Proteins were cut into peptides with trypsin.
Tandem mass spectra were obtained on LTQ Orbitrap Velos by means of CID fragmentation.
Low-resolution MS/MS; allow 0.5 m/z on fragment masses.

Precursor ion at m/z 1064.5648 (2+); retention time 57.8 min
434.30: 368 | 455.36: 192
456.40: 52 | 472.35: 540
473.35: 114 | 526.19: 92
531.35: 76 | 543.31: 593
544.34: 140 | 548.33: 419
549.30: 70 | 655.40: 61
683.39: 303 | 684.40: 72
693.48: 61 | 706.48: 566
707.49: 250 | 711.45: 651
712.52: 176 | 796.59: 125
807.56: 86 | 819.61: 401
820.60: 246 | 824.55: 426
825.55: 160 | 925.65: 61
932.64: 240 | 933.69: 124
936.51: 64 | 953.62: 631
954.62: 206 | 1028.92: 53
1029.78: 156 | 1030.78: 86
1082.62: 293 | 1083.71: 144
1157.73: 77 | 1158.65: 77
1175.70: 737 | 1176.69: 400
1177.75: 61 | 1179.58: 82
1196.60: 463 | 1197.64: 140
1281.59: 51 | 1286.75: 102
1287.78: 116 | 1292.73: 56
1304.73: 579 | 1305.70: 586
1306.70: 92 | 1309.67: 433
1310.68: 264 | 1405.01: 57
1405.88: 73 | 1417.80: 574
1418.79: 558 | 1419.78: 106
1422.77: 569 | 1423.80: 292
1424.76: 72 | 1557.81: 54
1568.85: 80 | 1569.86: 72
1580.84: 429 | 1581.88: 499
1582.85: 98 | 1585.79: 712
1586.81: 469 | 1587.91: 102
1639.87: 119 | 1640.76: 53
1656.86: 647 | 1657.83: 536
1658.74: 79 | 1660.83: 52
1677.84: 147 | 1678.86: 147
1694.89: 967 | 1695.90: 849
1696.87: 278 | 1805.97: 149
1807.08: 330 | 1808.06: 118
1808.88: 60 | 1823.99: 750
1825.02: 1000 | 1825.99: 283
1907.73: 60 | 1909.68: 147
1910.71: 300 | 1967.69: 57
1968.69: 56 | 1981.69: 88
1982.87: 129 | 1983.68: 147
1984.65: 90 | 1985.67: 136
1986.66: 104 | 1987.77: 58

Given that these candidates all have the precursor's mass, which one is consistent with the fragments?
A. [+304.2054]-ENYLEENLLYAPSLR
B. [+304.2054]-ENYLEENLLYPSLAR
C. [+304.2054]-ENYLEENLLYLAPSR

Final answer: A, [+304.2054]-ENYLEENLLYAPSLR.

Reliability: confident, 99%
Fragment annotation:
1694.89 → y14
1695.90 → y14 M+1
1175.70 → y10
1585.79 → b10
711.45 → b3
1656.86 → b11
953.62 → b5
543.31 → y5
1305.70 → y11 M+1
1304.73 → y11
1417.80 → y12
1422.77 → b9
706.48 → y6
1418.79 → y12 M+1
472.35 → y4
1657.83 → b11 M+1
1581.88 → y13 M+1
1586.81 → b10 M+1
1196.60 → b7
1309.67 → b8
1580.84 → y13
824.55 → b4
548.33 → b2
819.61 → y7
1176.69 → y10 M+1
434.30 → b1
683.39 → a3
1082.62 → b6
1423.80 → b9 M+1
1310.68 → b8 M+1
707.49 → y6 M+1
820.60 → y7 M+1
932.64 → y8
954.62 → b5 M+1
455.36 → y4-NH3
712.52 → b3 M+1
825.55 → b4 M+1
1678.86 → y14-NH3 M+1
1677.84 → y14-NH3
1083.71 → b6 M+1
1197.64 → b7 M+1
544.34 → y5 M+1
933.69 → y8 M+1
1639.87 → b11-NH3
1287.78 → y11-NH3
473.35 → y4 M+1
1286.75 → y11-H2O
807.56 → b4-NH3
1179.58 → b7-NH3
1568.85 → b10-NH3
1157.73 → y10-H2O
531.35 → b2-NH3
1405.88 → b9-NH3
1569.86 → b10-NH3 M+1
549.30 → b2 M+1
936.51 → b5-NH3
925.65 → a5
693.48 → b3-H2O
1292.73 → b8-NH3
1557.81 → a10
1640.76 → b11-NH3 M+1
456.40 → y4-NH3 M+1
1281.59 → a8